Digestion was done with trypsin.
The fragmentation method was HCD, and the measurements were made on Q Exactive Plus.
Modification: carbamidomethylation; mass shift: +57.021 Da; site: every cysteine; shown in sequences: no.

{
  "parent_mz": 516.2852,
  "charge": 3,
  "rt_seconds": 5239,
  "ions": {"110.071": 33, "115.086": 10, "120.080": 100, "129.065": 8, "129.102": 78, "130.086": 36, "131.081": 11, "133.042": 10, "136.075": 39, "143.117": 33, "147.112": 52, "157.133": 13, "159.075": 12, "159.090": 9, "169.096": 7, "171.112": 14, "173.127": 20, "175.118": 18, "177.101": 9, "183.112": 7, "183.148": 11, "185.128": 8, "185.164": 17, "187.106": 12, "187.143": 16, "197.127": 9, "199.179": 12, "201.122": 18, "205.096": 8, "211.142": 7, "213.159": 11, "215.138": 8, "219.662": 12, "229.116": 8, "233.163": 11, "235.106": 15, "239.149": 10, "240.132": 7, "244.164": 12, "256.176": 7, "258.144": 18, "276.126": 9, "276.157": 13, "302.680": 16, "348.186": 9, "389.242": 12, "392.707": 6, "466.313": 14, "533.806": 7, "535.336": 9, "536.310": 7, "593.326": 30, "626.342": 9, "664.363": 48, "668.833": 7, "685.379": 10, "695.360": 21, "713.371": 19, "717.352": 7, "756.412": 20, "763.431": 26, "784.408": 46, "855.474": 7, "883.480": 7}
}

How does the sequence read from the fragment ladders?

The precursor at m/z 516.2852, charge 3+, has a neutral mass of 1545.834 Da.

y ladder as read from the C-terminus, with water plus a proton (19.018) as the base:
y1 147.112: +128.094 = K
y2 276.157: +129.045 = E
y3 389.242: +113.085 = L/I
y4 536.310: +147.068 = F
y5 593.326: +57.016 = G
y6 664.363: +71.037 = A
y7 763.431: +99.068 = V
End of the y ladder to MH+: 783.41 = unidentified residues

Here is the b series, read from the N-terminus and starting from a proton (1.007):
b2 256.176: +255.169 = a gap, perhaps R + V
b4 466.313: +210.137 = a gap, perhaps L/I + P
b5 626.342: +160.029 = C(+57.02)
b6 713.371: +87.029 = S
b7 784.408: +71.037 = A
b8 883.480: +99.072 = V

That gives [gap 255.169][gap 210.137]CSAVAGFLEK; these steps do not settle the rest. Any L could be I.

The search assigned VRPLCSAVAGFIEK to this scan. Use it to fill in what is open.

255.169: VR, 255.170 by calculation
210.137: PL, 210.137 by calculation
Whole peptide: calculated 1545.834 Da, measured 1545.834.

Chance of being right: 0.99
Fragment assignments: b2-NH3²⁺ = 120.080, internal AG = 129.065, y1-H2O = 129.102, y1-NH3 = 130.086, internal SA-CO = 131.081, immonium C(cam) = 133.042, internal AV-CO = 143.117, y1 = 147.112, internal SA = 159.075, internal AV = 171.112, internal GF-CO = 177.101, internal PL-CO = 183.148, internal GF = 205.096, internal PL = 211.142, b2-NH3 = 239.149, b2 = 256.176, y2-H2O = 258.144, y2 = 276.157, b6-H2O²⁺ = 348.186, y3 = 389.242, b7²⁺ = 392.707, b4 = 466.313, y4 = 536.310, y5 = 593.326, b5 = 626.342, y6 = 664.363, a6 = 685.379, b6-H2O = 695.360, b6 = 713.371, a7 = 756.412, y7 = 763.431, b7 = 784.408, b8 = 883.480